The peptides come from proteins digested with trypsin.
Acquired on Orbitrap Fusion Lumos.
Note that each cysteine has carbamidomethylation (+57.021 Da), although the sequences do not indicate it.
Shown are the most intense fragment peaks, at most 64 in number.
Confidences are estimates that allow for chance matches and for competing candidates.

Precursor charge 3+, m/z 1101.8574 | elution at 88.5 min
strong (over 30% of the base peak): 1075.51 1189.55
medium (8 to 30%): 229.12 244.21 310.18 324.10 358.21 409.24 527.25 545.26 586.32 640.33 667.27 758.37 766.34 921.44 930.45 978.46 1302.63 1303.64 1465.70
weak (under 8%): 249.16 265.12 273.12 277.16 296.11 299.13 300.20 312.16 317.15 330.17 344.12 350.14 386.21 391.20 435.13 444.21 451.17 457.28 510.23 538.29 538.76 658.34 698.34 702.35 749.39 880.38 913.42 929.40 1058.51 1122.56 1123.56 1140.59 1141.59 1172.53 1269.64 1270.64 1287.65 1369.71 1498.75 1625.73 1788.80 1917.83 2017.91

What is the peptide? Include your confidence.
1. DITNTLGNTPLFVEYCYLNPGYGYEVYK	99%

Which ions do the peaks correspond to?
- b2, 229.12
- internal-YL-CO, 249.16
- internal-GNT, 273.12
- internal-YL, 277.16
- internal-YC-CO, 296.11
- internal-TNT-H2O, 299.13
- y2, 310.18
- b3-H2O, 312.16
- internal-TNT, 317.15
- internal-YC, 324.10
- b3, 330.17
- internal-GYE, 350.14
- internal-PLF, 358.21
- internal-NTLG, 386.21
- internal-YLN, 391.20
- y3, 409.24
- b4, 444.21
- internal-PLFV, 457.28
- b5-H2O, 527.25
- y4, 538.29
- b5, 545.26
- internal-PLFVE, 586.32
- b6-H2O, 640.33
- b6, 658.34
- internal-PGYGYE, 667.27
- b7-NH3, 698.34
- internal-PLFVEY, 749.39
- y6, 758.37
- b9-NH3, 913.42
- y7, 921.44
- b9, 930.45
- y8, 978.46
- y9, 1075.51
- b11-NH3, 1123.56
- b11, 1140.59
- b11 13C, 1141.59
- y10-NH3, 1172.53
- y10, 1189.55
- b12-H2O, 1269.64
- b12-NH3, 1270.64
- b12, 1287.65
- y11, 1302.63
- y11 13C, 1303.64
- b13-NH3, 1369.71
- y12, 1465.70
- b14-NH3, 1498.75
- y13, 1625.73
- y14, 1788.80
- y15, 1917.83

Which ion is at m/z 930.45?
The m/z 930.45 peak is b9, meaning the first 9 residues (DITNTLGNT), charge 1+.

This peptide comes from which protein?
Uncharacterized protein (EHI_008090, C4LYE4), residues 439 to 466 (shared; other genes: 1).

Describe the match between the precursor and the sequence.
The error is +0.7 ppm, given a calculated m/z of 1101.8567.

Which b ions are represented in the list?
b2, b3, b4, b5, b6, b9, b11 and b12.